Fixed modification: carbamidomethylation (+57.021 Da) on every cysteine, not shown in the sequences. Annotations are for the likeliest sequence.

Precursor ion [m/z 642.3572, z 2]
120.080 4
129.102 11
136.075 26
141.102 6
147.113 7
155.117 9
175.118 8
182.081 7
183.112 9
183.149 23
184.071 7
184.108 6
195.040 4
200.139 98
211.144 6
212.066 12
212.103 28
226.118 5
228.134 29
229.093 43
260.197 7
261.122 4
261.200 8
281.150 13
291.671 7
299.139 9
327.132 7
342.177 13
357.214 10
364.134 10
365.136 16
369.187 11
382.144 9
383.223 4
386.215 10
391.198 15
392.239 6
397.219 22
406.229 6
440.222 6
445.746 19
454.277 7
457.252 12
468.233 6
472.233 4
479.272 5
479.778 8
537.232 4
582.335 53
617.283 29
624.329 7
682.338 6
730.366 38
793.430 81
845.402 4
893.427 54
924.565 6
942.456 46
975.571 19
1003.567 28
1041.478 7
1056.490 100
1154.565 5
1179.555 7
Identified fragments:
793.430  b(7)
582.335  b(5)
1003.567  b(9)
136.075  Imm-Y
397.219  b(7)^2
445.746  b(8)^2
975.571  a(9)
281.150  y(2)
182.081  y(1)
454.277  b(4)
291.671  b(5)^2
What it could be:
1. RTPVQPNPIVY - confident, 99%
PTMs: none
Elemental formula: C59H94N16O16
Bonds covered: 6 of 10
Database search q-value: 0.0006
Observed mass: 1282.700 Da
Order not shown by the fragments: R1-V4, P6-N7

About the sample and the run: Material from Homo sapiens was analysed. Recorded for this sample: material: retinal pigment epithelium, organelle-enriched fraction; clinical group: early AMD (Minnesota Grading System stage 2). Digestion enzyme: trypsin. Which instrument? Orbitrap Fusion Lumos.